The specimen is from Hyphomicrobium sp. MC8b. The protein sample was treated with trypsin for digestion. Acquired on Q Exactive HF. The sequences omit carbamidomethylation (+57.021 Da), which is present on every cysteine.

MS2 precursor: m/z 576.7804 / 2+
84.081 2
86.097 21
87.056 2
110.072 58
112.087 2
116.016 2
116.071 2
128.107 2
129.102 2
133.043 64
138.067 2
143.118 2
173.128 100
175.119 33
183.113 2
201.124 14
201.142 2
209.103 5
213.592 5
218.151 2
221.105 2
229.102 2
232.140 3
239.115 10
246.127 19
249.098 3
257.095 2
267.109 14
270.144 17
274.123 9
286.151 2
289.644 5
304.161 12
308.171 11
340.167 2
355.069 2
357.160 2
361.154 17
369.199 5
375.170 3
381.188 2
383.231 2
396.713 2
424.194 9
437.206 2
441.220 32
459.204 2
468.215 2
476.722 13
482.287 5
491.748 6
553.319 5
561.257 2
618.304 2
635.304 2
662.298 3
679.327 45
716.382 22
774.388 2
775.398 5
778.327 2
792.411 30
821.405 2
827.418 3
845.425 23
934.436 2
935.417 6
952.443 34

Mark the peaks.
175.119 is y1, 304.161 is y2, 441.220 is y3, 289.644 is y4²⁺, 679.327 is y5, 340.167 is y5²⁺, 792.411 is y6, 396.713 is y6²⁺, 952.443 is y7, 476.722 is y7²⁺, 201.124 is b2, 361.154 is b3, 286.151 is y2-H2O, 424.194 is y3-NH3, 561.257 is y4-NH3, 662.298 is y5-NH3, 934.436 is y7-H2O, 935.417 is y7-NH3, 468.215 is y7-NH3²⁺, 183.113 is b2-H2O, 173.128 is a2, 221.105 is internal TH-H2O, 239.115 is internal TH, 246.127 is internal LC-CO, 249.098 is internal HE-H2O, 267.109 is internal HE, 274.123 is internal LC, 357.160 is internal CLT-H2O, 375.170 is internal CLT, 86.097 is imm. L/I, 110.072 is imm. H, 112.087 is imm. R-NH3, 133.043 is imm. C(cam)

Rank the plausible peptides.
SLCLTHHER - 99%

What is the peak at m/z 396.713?
The peak at m/z 396.713 comes from y6²⁺, that is, the last 6 residues (LTHHER), charge 2+.

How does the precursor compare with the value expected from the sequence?
Referenced to the computed m/z of 576.7826, the error is -3.8 ppm.

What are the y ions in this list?
y1, y2, y3, y4, y5, y6 and y7.